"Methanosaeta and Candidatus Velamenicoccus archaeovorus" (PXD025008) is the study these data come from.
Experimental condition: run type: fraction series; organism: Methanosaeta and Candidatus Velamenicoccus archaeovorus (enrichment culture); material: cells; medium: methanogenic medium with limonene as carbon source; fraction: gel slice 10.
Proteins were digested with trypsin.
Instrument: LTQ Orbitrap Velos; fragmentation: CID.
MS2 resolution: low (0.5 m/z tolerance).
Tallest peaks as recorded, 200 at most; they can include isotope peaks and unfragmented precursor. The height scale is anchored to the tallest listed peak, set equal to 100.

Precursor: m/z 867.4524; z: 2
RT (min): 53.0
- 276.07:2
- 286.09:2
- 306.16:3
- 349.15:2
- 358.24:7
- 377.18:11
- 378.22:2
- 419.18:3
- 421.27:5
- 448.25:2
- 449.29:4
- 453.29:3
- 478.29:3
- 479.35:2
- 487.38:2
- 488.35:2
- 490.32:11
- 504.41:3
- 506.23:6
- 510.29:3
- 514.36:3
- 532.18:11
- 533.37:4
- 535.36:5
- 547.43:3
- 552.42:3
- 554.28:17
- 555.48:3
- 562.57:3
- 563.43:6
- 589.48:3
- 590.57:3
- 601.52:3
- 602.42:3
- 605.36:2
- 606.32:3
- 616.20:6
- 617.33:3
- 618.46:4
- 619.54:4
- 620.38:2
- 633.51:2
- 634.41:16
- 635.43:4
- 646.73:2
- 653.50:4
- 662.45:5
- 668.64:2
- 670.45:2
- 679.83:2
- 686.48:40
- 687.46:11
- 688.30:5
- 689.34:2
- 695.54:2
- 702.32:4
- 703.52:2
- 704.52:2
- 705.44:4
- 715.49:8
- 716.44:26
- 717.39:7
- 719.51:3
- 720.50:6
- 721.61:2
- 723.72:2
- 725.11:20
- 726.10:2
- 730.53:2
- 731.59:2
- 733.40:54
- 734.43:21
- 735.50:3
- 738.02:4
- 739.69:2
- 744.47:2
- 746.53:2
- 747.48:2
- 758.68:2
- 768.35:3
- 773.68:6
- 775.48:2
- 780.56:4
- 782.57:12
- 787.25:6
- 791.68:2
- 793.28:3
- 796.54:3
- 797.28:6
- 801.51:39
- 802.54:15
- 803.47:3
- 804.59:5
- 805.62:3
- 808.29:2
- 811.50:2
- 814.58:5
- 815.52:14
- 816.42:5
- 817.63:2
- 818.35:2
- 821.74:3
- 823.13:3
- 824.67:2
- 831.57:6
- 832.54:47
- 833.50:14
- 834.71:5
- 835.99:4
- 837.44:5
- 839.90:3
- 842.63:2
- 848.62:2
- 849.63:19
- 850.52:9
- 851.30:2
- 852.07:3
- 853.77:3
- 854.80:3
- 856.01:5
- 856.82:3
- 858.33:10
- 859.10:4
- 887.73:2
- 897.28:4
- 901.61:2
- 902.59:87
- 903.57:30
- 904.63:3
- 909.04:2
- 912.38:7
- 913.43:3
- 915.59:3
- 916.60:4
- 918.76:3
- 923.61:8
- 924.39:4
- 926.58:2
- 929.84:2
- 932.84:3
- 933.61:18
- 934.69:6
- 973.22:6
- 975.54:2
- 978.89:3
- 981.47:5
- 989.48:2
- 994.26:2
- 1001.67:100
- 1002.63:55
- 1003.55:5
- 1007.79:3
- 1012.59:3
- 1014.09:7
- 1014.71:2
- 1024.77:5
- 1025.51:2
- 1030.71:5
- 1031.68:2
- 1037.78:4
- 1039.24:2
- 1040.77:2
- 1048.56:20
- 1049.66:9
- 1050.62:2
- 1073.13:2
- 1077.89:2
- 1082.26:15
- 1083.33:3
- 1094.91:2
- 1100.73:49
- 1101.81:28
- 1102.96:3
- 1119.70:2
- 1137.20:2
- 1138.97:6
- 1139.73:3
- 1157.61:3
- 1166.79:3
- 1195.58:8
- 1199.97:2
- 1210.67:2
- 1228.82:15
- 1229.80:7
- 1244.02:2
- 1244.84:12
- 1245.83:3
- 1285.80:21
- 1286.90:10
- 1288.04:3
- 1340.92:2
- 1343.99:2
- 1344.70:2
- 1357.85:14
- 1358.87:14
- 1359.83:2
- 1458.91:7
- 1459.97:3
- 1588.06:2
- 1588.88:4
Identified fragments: 377.18 (y3 +TEK), 490.32 (y4 +L), 589.48 (y5 +V), 686.48 (y6 +P), 801.51 (y7 +D), 902.59 (y8 +T), 1001.67 (y9 +V), 1100.73 (y10 +V), 1228.82 (y11 +Q), 1285.80 (y12 +G), 725.11 (y13^2 +Y), 782.57 (y14^2 +D), 449.29 (b4), 634.41 (b6 +GQ), 733.40 (b7 +V), 832.54 (b8 +V), 933.61 (b9 +T), 1048.56 (b10 +D), 1244.84 (b12 +PV), 1357.85 (b13 +L), 1458.91 (b14 +T), 488.35 (b5-H2O), 715.49 (b7-H2O), 716.44 (b7-NH3), 814.58 (b8-H2O), 815.52 (b8-NH3), 915.59 (b9-H2O), 421.27 (a4), 478.29 (a5), 705.44 (a7), 858.33 (precursor-H2O^2), 378.22 (y3 13C), 635.43 (b6 13C), 687.46 (y6 13C), 717.39 (b7-NH3 13C), 734.43 (b7 13C), 802.54 (y7 13C), 816.42 (b8-NH3 13C), 833.50 (b8 13C), 903.57 (y8 13C), 934.69 (b9 13C), 1002.63 (y9 13C), 1049.66 (b10 13C), 1101.81 (y10 13C), 1229.80 (y11 13C), 1245.83 (b12 13C), 1286.90 (y12 13C), 1358.87 (b13 13C), 1459.97 (b14 13C)
Possible identities:
1) GIDYGQVVTDPVLTEK (prob. 99%)
Chemical formula: C77H124N18O27; Precursor error: +1.1 ppm; Matched intensity: 63%; Measured neutral mass: 1732.890 Da; Order taken from the database: G1-I2, E15-K16